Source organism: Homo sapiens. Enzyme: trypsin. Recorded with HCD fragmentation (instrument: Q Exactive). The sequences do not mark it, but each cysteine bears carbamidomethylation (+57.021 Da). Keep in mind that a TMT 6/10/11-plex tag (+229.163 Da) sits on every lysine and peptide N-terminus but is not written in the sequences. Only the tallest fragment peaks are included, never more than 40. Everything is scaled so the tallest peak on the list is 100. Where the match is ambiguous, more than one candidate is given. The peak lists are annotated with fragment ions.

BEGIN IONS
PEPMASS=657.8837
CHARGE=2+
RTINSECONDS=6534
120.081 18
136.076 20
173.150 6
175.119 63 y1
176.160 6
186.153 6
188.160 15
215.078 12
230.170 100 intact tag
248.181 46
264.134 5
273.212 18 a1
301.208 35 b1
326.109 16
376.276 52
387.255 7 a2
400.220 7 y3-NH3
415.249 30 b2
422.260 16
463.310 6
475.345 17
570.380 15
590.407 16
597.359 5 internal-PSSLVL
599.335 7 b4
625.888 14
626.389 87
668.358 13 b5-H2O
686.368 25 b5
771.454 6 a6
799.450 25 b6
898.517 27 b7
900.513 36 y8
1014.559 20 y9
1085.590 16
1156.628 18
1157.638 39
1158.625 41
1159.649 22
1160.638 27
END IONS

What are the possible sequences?
ANPSSLVLER [0.99]

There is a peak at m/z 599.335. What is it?
The ion b4 gives the peak at m/z 599.335; it corresponds to the first 4 residues (ANPS), charge 1+.